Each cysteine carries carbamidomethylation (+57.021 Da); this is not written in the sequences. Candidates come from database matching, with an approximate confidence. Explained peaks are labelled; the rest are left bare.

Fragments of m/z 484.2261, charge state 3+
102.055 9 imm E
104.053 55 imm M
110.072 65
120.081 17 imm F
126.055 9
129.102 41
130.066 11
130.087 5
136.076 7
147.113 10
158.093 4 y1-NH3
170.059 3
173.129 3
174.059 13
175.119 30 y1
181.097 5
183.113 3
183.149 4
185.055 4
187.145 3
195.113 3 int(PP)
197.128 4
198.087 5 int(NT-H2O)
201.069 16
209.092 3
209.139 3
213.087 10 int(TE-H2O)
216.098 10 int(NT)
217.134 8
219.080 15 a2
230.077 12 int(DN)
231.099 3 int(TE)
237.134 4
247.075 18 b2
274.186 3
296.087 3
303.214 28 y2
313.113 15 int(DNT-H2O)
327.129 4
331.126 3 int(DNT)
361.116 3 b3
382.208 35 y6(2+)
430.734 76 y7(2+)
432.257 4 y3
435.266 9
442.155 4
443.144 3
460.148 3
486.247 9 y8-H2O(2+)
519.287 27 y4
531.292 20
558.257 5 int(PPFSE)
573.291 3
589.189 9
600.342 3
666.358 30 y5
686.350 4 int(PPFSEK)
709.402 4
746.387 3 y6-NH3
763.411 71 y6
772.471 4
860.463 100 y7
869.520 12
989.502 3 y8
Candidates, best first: {"MDNTEPPFSEKR": "firm, 99%"}
Mods: none; Calculated monoisotopic mass: 1449.6558 Da; Precursor error: +0.4 ppm; Cleavages seen: 10 of 11; Residues the ladder does not order: M1-D2

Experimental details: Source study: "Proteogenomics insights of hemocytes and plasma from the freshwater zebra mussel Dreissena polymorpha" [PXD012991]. Organism(s): Dreissena polymorpha. Proteolytic enzyme: trypsin. Run on Q Exactive.